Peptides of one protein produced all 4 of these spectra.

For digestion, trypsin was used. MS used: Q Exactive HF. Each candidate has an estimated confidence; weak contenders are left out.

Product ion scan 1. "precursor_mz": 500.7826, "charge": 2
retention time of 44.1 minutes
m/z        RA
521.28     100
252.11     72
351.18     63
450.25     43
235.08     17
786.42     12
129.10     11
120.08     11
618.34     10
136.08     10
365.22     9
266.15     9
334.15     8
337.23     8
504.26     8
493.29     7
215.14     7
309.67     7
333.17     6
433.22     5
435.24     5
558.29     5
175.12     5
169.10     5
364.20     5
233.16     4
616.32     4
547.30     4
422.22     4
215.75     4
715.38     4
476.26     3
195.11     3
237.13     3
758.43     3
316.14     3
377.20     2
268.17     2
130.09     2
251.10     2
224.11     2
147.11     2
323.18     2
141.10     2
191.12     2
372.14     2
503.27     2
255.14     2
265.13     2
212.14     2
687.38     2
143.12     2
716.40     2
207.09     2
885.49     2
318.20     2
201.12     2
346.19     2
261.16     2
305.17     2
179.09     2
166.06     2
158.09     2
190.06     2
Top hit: NHVVAPPAVP 99%
Annotated peaks:
- 141.10: int(AP-CO)
- 169.10: int(AP)
- 195.11: int(PP)
- 215.14: y2
- 224.11: a2
- 235.08: b2-NH3
- 237.13: int(HV)
- 252.11: b2
- 266.15: int(APP)
- 268.17: y3-H2O
- 309.67: b6^2
- 323.18: a3
- 333.17: b3-H2O
- 334.15: b3-NH3
- 351.18: b3
- 365.22: y4-H2O
- 433.22: b4-NH3
- 450.25: b4
- 493.29: a5
- 503.27: b5-H2O
- 504.26: b5-NH3
- 521.28: b5
- 618.34: b6
- 715.38: b7
- 758.43: a8
- 786.42: b8
- 885.49: b9

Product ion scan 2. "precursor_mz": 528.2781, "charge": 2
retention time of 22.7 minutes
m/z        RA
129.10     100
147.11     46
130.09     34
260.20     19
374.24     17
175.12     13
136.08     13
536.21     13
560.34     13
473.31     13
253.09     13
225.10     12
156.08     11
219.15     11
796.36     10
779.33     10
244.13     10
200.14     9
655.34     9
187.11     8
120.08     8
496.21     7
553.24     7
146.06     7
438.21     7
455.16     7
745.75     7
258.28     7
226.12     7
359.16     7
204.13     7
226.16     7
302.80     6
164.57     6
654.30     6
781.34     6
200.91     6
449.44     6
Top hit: KDDHSVNLK 99%
Annotated peaks:
- 129.10: y1-H2O
- 130.09: y1-NH3
- 147.11: y1
- 226.12: b2-H2O
- 244.13: b2
- 260.20: y2
- 359.16: b3
- 374.24: y3
- 438.21: int(HSVN)
- 455.16: int(DDHS)
- 473.31: y4
- 560.34: y5
- 779.33: b7-NH3
- 796.36: b7

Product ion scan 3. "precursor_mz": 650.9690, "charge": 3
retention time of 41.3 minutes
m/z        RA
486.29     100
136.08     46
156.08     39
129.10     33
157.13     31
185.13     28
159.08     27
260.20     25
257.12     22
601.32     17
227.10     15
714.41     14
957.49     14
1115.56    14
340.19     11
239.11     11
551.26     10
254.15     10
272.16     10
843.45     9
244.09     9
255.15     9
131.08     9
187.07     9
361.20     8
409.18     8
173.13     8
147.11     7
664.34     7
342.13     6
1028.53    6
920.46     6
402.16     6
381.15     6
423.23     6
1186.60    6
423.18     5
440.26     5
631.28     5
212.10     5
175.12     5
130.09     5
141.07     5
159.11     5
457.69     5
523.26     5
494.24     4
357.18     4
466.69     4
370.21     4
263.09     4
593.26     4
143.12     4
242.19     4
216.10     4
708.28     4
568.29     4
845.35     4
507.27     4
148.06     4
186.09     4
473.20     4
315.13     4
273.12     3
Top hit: DAYKDDHSVGIENHITH 99%
Annotated peaks:
- 136.08: immonium Y
- 156.08: y1
- 159.08: a2
- 187.07: b2
- 239.11: y2-H2O
- 257.12: y2
- 357.18: int(IEN)
- 370.21: y3
- 381.15: int(ENH)
- 423.18: b7^2
- 457.69: b8-H2O^2
- 466.69: b8^2
- 494.24: int(IENH)
- 507.27: y4
- 593.26: b5
- 708.28: b6
- 845.35: b7
- 920.46: y8

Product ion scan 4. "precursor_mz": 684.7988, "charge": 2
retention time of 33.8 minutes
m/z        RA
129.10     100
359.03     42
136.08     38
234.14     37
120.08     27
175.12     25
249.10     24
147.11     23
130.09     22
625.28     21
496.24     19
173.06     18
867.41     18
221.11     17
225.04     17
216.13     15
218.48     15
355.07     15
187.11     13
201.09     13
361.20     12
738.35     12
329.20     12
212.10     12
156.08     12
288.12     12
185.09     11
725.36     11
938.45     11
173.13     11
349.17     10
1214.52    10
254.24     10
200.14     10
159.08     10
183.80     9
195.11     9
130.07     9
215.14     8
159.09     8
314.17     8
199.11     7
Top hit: DGGNSAEIEFDSK 99%
Annotated peaks:
- 120.08: immonium F
- 129.10: y1-H2O
- 130.09: y1-NH3
- 147.11: y1
- 173.06: b2
- 216.13: y2-H2O
- 234.14: y2
- 288.12: int(SAE)
- 314.17: int(AEI)
- 349.17: y3
- 496.24: y4
- 625.28: y5
- 738.35: y6
- 867.41: y7
- 938.45: y8

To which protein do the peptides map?
GPI anchored protein, putative (AFUA_4G09600, Q4WPK6, Aspergillus fumigatus).

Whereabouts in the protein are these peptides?
KDDHSVNLK (63-71), DAYKDDHSVGIENHITH (183-199), DGGNSAEIEFDSK (510-522), NHVVAPPAVP (541-550).

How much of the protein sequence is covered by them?
Sequence coverage is 5% (49 of 980 residues).